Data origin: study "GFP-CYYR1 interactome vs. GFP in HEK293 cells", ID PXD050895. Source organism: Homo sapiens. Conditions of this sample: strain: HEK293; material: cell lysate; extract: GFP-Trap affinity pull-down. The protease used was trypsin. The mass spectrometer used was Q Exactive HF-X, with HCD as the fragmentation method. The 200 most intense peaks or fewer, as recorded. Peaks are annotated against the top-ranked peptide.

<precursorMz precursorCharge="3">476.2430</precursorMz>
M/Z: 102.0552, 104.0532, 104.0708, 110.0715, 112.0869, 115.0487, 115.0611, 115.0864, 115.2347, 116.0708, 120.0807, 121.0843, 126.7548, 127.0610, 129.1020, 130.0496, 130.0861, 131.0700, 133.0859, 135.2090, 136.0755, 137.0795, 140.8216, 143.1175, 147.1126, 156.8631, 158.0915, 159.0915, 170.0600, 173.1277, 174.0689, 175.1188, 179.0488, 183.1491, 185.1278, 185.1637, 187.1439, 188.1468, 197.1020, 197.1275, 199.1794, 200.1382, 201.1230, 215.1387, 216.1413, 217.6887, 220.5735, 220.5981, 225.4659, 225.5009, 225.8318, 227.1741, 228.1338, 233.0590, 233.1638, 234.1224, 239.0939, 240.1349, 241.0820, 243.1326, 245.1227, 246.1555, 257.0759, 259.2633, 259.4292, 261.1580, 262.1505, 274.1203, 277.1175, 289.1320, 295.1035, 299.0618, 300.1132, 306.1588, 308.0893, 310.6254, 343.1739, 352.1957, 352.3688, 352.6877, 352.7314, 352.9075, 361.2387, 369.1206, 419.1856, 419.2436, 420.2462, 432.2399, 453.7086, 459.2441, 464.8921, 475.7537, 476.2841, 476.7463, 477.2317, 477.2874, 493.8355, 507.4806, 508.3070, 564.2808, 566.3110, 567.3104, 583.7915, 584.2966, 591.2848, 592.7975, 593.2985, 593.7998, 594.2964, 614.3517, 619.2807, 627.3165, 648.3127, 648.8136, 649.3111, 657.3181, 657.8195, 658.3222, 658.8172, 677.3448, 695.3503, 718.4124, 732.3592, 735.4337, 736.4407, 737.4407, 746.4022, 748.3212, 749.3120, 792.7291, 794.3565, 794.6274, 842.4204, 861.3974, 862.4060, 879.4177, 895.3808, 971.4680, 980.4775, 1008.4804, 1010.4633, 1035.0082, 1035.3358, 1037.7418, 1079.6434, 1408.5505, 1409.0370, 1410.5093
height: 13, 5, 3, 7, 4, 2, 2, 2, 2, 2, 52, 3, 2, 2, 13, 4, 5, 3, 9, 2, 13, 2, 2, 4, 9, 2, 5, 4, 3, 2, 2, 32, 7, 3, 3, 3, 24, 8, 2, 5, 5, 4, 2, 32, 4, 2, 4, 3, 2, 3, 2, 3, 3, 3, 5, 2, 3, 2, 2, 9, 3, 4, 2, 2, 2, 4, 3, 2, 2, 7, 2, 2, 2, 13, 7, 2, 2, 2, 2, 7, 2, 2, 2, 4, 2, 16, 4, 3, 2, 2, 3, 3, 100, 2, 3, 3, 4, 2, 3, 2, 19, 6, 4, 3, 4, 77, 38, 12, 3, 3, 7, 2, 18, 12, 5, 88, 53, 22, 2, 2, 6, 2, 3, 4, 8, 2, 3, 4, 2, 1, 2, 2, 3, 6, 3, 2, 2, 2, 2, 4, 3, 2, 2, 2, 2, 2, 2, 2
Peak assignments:
175.12  y_1
306.16  y_2
419.24  y_3
566.31  y_4
695.35  y_5
842.42  y_6
971.47  y_7
564.28  y_8++
592.80  y_9++
657.32  y_10++
243.13  b_2
732.36  b_6
861.40  b_7
1008.48  b_8
158.09  y_1-NH3
289.13  y_2-NH3
677.34  y_5-H2O
583.79  y_9-H2O++
648.31  y_10-H2O++
215.14  a_2
980.48  a_8
233.16  internal-FL-CO
261.16  internal-FL
277.12  internal-EF
343.17  internal-EGR
102.06  imm E
104.05  imm M
112.09  imm R-NH3
120.08  imm F
121.08  imm F isotope
216.14  a_2 isotope
420.25  y_3 isotope
567.31  y_4 isotope
584.30  y_9-H2O++ isotope
593.30  y_9++ isotope
593.80  y_9++ 2nd isotope
594.30  y_9++ 3rd isotope
648.81  y_10-H2O++ isotope
649.31  y_10-H2O++ 2nd isotope
657.82  y_10++ isotope
658.32  y_10++ 2nd isotope
862.41  b_7 isotope
Possible identities:
  LEGREFEFLMR - 0.99
Modified residues: none; Cleavages seen: 10 of 10; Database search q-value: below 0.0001; Protein match: Forkhead box protein K1 (FOXK1, P85037)